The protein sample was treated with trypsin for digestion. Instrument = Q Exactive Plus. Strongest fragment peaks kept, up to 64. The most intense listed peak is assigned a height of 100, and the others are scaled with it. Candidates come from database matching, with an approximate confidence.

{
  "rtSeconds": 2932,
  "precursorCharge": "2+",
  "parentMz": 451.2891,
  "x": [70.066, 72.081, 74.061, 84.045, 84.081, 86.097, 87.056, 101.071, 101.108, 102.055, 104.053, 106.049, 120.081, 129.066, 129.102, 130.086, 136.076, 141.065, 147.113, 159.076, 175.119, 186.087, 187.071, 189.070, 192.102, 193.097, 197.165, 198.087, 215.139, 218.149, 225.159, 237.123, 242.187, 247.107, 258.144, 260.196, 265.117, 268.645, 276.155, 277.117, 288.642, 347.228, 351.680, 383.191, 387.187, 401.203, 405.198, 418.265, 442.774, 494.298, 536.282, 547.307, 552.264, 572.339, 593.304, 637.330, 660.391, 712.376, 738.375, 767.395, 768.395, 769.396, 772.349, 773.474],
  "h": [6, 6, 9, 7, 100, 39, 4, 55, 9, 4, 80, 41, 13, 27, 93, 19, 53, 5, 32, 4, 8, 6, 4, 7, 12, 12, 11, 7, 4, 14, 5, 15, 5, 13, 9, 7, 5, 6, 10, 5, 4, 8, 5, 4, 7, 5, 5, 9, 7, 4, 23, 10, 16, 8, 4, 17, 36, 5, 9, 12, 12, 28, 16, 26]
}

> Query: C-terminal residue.
Lysine (K)

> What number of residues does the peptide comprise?
8 residues in total.

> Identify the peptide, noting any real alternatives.
KLIEASLK
Assignment confidence: secure

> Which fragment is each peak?
147.113 (y1), 260.196 (y2), 347.228 (y3), 418.265 (y4), 547.307 (y5), 660.391 (y6), 773.474 (y7), 242.187 (b2), 129.102 (y1-H2O), 130.086 (y1-NH3), 225.159 (b2-NH3), 101.108 (a1), 442.774 (precursor-NH3++), 401.203 (int(IEAS)), 84.045 (imm. E-H2O), 84.081 (imm. K-NH3), 86.097 (imm. L/I), 102.055 (imm. E)

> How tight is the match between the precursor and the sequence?
Taking 451.2895 as the calculated m/z, the error equals -0.9 ppm.